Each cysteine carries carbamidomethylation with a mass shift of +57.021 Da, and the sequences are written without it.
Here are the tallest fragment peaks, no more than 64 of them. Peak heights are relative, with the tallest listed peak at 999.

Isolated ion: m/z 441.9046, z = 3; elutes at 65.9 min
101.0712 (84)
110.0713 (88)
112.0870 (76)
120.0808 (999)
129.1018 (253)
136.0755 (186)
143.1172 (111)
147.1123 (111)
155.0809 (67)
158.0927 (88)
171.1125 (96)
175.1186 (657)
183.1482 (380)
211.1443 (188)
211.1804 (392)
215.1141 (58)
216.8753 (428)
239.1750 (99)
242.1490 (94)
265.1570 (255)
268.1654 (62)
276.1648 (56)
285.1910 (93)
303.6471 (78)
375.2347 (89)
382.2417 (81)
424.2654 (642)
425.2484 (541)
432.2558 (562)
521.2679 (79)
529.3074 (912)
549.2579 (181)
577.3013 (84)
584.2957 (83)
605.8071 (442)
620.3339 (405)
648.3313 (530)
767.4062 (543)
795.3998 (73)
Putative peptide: LGQEVVFPGVTR, carrying a sodium ion in place of a proton (+21.982 Da) at an undetermined site - 90%
Protein: Phosphoglycerate kinase (pgk, A0AAX1K193)
Neutral mass: 1322.692 Da
Peak assignments: 101.0712 Imm-Q; 112.0870 Imm-R-NH3; 120.0808 Imm-F; 143.1172 a2; 155.0809 PG internal; 158.0927 y1-NH3; 171.1125 b2; 175.1186 y1; 265.1570 y5 2+; 276.1648 y2; 375.2347 y3; 432.2558 y4; 521.2679 a5; 529.3074 y5; 549.2579 b5; 577.3013 y10 2+; 605.8071 y11 2+; 620.3339 a6; 648.3313 b6; 767.4062 a7; 795.3998 b7

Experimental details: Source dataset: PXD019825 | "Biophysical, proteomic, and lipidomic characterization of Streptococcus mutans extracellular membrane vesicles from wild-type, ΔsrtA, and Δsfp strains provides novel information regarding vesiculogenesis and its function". The sample is from Streptococcus mutans serotype C. The sample was digested using trypsin. Tandem mass spectra were obtained on Q Exactive HF.